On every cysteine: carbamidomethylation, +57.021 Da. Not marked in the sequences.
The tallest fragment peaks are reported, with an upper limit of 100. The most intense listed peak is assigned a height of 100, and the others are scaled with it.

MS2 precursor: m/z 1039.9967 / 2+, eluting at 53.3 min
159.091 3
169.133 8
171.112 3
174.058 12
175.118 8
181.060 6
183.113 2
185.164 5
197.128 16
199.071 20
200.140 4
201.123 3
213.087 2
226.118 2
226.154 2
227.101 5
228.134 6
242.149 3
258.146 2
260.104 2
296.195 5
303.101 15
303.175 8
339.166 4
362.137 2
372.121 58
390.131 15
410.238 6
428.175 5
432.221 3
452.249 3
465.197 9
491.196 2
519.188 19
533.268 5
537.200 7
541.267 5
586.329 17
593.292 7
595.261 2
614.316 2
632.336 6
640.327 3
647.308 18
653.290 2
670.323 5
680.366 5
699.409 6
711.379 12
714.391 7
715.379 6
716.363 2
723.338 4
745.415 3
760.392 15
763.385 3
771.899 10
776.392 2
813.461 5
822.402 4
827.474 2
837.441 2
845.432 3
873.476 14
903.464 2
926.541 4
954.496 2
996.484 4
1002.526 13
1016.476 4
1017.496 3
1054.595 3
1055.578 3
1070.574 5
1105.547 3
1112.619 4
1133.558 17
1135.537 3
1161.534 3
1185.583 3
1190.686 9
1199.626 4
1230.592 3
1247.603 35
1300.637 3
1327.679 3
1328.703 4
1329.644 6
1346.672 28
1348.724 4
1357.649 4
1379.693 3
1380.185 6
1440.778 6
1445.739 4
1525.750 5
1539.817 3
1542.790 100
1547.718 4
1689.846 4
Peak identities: 169.133 int PV-CO, 174.058 b1, 175.118 y1, 197.128 int PV, 200.140 int LN-CO, 228.134 int LN, 296.195 int PVV, 303.101 b2, 303.175 y2, 362.137 a3, 372.121 b3-H2O, 390.131 b3, 410.238 int PVVN, 432.221 y3, 519.188 b4-H2O, 533.268 y4, 537.200 b4, 647.308 y5, 670.323 int PVVNME, 760.392 y6, 763.385 y13-NH3 2+, 771.899 y13 2+, 845.432 y14 2+, 873.476 y7, 1002.526 y8, 1133.558 y9, 1247.603 y10, 1329.644 y11-NH3, 1346.672 y11, 1445.739 y12, 1525.750 y13-NH3, 1542.790 y13, 1689.846 y14
Top hit: (+42.01)-MESFPVVNMELLNTEQR [99%]
Cleavages seen: 16 of 16; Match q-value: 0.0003

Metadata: The sample was obtained from Nicotiana benthamiana. The sample: material: leaf; treatment: vehicle (DMSO). The digesting enzyme was trypsin. Measured on Q Exactive (HCD).